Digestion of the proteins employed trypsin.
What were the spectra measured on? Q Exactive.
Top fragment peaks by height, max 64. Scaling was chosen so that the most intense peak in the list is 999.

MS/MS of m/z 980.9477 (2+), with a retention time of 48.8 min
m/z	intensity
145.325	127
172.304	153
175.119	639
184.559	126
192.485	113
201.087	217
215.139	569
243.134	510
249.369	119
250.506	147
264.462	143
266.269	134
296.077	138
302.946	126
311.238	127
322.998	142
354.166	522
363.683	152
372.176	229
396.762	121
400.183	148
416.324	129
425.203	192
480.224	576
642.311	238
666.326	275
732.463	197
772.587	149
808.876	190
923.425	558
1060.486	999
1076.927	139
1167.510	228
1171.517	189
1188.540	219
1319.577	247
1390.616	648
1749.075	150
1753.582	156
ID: ELEAQAMQHEQSVSSMR
Posterior probability: 0.99
Formula: C78H129N25O30S2; Monoisotopic mass: 1959.8779 Da; Error: +1.5 ppm; Explained intensity: 71%; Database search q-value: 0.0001
Marked peaks: 175.119 y1, 201.087 int. EA, 215.139 a2, 243.134 b2, 354.166 b3-18, 372.176 b3, 400.183 int. EAQA, 425.203 b4-18, 480.224 y4, 642.311 b6, 666.326 y6, 923.425 y8, 1060.486 y9, 1167.510 b10, 1171.517 y10-17, 1188.540 y10, 1319.577 y11, 1390.616 y12